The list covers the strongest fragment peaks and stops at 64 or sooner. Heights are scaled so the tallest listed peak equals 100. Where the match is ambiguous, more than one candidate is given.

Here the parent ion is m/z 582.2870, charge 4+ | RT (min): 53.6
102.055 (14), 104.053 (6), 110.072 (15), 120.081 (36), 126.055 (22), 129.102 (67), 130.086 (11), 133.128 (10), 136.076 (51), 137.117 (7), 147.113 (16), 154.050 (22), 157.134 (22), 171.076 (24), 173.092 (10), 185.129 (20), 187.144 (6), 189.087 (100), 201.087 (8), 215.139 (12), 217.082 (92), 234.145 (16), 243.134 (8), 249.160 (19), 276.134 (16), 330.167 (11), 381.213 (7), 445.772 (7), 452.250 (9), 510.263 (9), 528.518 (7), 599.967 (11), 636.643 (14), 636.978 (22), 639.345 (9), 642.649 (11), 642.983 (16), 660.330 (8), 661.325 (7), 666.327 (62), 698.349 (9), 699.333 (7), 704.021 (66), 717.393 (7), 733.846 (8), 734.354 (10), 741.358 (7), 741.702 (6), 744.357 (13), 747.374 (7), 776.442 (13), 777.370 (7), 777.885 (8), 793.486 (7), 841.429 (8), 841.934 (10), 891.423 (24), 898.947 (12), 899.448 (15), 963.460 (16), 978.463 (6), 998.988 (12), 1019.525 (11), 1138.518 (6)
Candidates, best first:
- SELAEDKENYKKFYEAFSK: confident
Molecular formula: C106H156N24O35; Calculated mass: 2325.1165 Da; Matched intensity: 70%; Bond coverage: 12 of 18; Protein's organism: Homo sapiens; Observed mass: 2325.119 Da; Order taken from the database: S1-E2, K7-K11, Y14-E15
Peak assignments: a2 at 189.09; b2 at 217.08; y1-H2O at 129.10; y17 3+ at 704.02; y16 3+ at 666.33; immonium Y at 136.08; immonium F at 120.08; y7 at 891.42; internal-LA-CO at 157.13; internal-LA at 185.13; y2 at 234.15; y15 2+ at 963.46; y15 3+ 13C at 642.98; y1 at 147.11; y14 2+ 13C at 899.45; immonium E at 102.06; y6 at 744.36; y14 2+ at 898.95; y16 2+ at 998.99; internal-EL-CO at 215.14; y1-NH3 at 130.09; b3 at 330.17; y8 at 1019.53; y15 3+ at 642.65; internal-AE-CO at 173.09; y13 2+ 13C at 841.93; y4 at 452.25; y8 2+ at 510.26; internal-AE at 201.09; internal-EL at 243.13; y13 2+ at 841.43; y3 at 381.21

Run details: Material from Homo sapiens was analysed. The sample: extract: whole proteome; method: triplex SILAC (light/medium/heavy), basic reversed-phase fractionation, Q Exactive; silac mix: light DMSO, medium lenalidomide 1 uM, heavy lenalidomide 10 uM; fraction: 07. These are HCD spectra.